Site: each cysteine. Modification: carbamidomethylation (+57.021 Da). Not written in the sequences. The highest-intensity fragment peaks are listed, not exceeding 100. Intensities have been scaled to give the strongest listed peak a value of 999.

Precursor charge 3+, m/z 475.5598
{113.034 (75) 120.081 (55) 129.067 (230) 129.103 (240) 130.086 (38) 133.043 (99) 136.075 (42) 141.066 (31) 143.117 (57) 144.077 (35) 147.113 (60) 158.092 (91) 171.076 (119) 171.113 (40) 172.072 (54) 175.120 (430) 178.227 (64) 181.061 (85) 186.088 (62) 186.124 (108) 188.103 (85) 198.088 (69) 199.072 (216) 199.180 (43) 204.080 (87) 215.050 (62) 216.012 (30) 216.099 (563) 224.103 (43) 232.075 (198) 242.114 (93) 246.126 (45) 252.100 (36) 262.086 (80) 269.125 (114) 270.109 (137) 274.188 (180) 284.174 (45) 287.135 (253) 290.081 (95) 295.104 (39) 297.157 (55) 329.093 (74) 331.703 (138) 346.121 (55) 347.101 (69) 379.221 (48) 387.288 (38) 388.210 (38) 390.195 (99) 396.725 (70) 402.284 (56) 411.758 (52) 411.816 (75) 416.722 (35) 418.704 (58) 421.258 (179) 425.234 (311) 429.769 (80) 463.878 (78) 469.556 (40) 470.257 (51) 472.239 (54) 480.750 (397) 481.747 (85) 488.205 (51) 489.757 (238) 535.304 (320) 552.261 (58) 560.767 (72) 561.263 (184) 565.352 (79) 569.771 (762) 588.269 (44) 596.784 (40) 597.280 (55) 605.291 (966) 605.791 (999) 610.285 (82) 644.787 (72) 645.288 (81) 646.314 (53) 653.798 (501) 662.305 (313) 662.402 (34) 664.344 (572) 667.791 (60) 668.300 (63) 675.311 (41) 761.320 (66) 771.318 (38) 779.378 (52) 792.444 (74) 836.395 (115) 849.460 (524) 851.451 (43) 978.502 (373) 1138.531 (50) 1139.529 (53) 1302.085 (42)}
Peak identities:
m/z 605.791: y(10)^2 M+1
m/z 605.291: y(10)^2
m/z 569.771: y(9)^2
m/z 664.344: y(5)
m/z 216.099: b(2)
m/z 849.460: y(7)
m/z 653.798: y(11)-NH3^2
m/z 175.120: y(1)
m/z 480.750: y(8)-H2O^2
m/z 978.502: y(8)
m/z 535.304: y(4)
m/z 662.305: y(11)^2
m/z 425.234: y(7)^2
m/z 287.135: b(3)
m/z 489.757: y(8)^2
m/z 199.072: b(2)-NH3
m/z 232.075: internal-AC
m/z 561.263: y(9)-NH3^2
m/z 274.188: y(2)
m/z 421.258: y(3)
m/z 270.109: b(3)-NH3
m/z 269.125: b(3)-H2O
m/z 186.124: internal-GK
m/z 133.043: imm. C(cam)
m/z 290.081: internal-CE
m/z 158.092: y(1)-NH3
m/z 204.080: internal-AC-CO
m/z 188.103: a(2)
m/z 262.086: internal-CE-CO
m/z 329.093: internal-CEG-H2O
m/z 792.444: y(6)
m/z 560.767: y(9)-H2O^2
m/z 396.725: y(6)^2
m/z 347.101: internal-CEG
m/z 198.088: b(2)-H2O
m/z 761.320: b(7)
m/z 186.088: internal-NA
m/z 120.081: imm. F
m/z 597.280: y(10)-NH3^2 M+1
m/z 346.121: internal-NAC
m/z 1139.529: y(9) M+1
m/z 1138.531: y(9)
m/z 596.784: y(10)-NH3^2
m/z 469.556: precursor-H2O^3
m/z 388.210: y(6)-NH3^2
m/z 416.722: y(7)-NH3^2
Proposed sequence: TNACEGKENFVR (confident, 99%)
Mods: only the fixed ones
Calculated mass: 1423.6514 Da
Precursor error: +4.3 ppm
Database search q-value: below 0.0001
Neutral mass: 1423.658 Da
Residues the ladder does not order: none

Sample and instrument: The sample was sourced from Mus musculus. Recorded for this sample: strain: MIN6; material: small extracellular vesicles from beta cells; treatment: pro-inflammatory cytokines. Digestion of the proteins employed trypsin. Spectra were recorded on Orbitrap Fusion Lumos using HCD fragmentation.